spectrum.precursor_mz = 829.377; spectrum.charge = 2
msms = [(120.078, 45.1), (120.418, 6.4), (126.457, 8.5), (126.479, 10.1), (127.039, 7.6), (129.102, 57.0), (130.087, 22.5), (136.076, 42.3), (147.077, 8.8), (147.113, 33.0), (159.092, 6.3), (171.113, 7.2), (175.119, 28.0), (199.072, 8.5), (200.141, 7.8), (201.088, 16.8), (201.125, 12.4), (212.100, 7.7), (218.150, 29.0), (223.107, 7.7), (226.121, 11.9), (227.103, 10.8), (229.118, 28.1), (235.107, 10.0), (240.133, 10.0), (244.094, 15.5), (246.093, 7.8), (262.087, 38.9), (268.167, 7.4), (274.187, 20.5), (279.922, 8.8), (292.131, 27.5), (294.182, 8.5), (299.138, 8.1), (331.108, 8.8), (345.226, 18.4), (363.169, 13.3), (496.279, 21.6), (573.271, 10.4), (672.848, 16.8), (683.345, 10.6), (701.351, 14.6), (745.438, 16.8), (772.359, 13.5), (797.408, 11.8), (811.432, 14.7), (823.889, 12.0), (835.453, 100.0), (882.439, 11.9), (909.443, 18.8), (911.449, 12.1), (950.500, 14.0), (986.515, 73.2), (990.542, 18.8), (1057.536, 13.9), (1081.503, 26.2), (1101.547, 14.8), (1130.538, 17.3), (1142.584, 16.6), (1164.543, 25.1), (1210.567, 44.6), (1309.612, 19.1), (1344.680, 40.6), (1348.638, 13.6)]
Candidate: M(ox)NSVEMDPEITTFK
Certainty: near certain, 99%
Next best: nothing close
Mods: oxidation on M1 | Theoretical neutral mass: 1656.7375 Da | Bonds covered: 9 of 13 | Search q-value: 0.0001 | Neutral mass: 1656.739 Da | Order taken from the database: M1-N2, P8-I10
What each peak is:
120.078	F immonium
129.102	y1-H2O
130.087	y1-NH3
147.113	y1
262.087	b2
294.182	y2
331.108	b3-H2O
496.279	y4
835.453	y7
950.500	y8
1081.503	y9
1210.567	y10
1309.612	y11

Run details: The material is from Sordaria macrospora. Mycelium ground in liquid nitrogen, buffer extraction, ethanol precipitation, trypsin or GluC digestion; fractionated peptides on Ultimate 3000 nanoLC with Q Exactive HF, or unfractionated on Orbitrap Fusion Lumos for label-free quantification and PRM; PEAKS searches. Sample details: strain: R19027 (wild type); genotype: wild type; genome: PRJNA391581; material: mycelium; time: 7 days; medium: BMM liquid medium; method: trypsin digestion, pH 8. The protease here was trypsin.